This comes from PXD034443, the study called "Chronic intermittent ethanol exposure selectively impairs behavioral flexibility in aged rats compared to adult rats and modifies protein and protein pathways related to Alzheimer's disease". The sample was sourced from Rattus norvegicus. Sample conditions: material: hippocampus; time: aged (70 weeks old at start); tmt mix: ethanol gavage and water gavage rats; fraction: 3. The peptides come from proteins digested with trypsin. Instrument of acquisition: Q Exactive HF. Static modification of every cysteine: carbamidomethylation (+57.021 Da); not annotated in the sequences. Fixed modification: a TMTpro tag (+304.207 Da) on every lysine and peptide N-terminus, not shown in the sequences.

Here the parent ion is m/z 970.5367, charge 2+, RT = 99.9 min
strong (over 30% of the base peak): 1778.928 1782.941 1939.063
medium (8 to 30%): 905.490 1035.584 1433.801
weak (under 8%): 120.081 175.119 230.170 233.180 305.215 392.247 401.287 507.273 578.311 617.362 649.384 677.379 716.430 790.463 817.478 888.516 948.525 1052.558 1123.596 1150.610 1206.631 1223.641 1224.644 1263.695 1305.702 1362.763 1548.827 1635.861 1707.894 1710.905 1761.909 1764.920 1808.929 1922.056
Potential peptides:
1) SDAVLDFATVSEILR [99%]
Modified residues: only the fixed ones
Elemental formula: C80[13C]7H143N19[15N]2O28
Theoretical neutral mass: 1939.0587 Da
Precursor mass error: +0.1 ppm
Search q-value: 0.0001
Organism: Rattus norvegicus
Observed mass: 1939.059 Da
Fragment ions: 175.12 = y(1), 401.29 = y(3), 617.36 = y(5), 716.43 = y(6), 817.48 = y(7), 888.52 = y(8), 1035.58 = y(9), 1150.61 = y(10), 1263.70 = y(11), 1362.76 = y(12), 1433.80 = y(13), 1548.83 = y(14), 392.25 = b(1), 507.27 = b(2), 578.31 = b(3), 677.38 = b(4), 790.46 = b(5), 905.49 = b(6), 1052.56 = b(7), 1123.60 = b(8), 1224.64 = b(9), 1206.63 = b(9)-H2O, 1305.70 = b(10)-H2O, 649.38 = a(4), 120.08 = F immonium, 305.22 = intact tag